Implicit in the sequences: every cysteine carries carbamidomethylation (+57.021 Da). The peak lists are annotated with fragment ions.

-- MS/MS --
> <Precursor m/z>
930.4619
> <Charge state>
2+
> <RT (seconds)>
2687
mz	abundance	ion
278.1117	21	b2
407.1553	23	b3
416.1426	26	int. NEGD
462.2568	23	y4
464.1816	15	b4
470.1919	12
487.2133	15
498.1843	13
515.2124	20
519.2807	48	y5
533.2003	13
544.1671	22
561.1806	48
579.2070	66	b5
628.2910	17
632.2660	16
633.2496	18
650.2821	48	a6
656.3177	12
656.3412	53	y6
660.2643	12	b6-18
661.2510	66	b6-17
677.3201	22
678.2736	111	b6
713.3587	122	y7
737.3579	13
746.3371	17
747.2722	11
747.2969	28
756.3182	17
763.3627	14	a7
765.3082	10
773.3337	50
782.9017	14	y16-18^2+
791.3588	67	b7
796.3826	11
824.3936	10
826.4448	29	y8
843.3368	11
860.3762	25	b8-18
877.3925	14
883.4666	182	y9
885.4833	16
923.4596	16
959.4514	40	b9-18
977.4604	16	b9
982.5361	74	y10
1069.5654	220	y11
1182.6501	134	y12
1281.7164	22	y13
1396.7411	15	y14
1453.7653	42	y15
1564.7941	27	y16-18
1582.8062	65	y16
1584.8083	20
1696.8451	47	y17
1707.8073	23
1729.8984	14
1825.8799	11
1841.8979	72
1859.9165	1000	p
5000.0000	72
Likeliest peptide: YNEGDVISVGIGHGSEVK (99%)
Calculated monoisotopic mass: 1858.9061 Da
Error: +1.7 ppm
Intensity explained: 80%
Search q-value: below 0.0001
Precursor neutral mass: 1858.909 Da

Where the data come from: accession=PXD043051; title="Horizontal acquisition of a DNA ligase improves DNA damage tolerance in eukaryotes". The material is from Adineta vaga. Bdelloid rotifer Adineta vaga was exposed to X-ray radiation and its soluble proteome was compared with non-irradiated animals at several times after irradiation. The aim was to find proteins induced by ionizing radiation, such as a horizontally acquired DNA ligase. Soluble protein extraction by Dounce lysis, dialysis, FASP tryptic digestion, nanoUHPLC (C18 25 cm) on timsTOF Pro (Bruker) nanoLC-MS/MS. Sample conditions: material: whole animal soluble protein extract. The proteins had been digested by trypsin. The mass spectrometer used for acquisition was timsTOF Pro.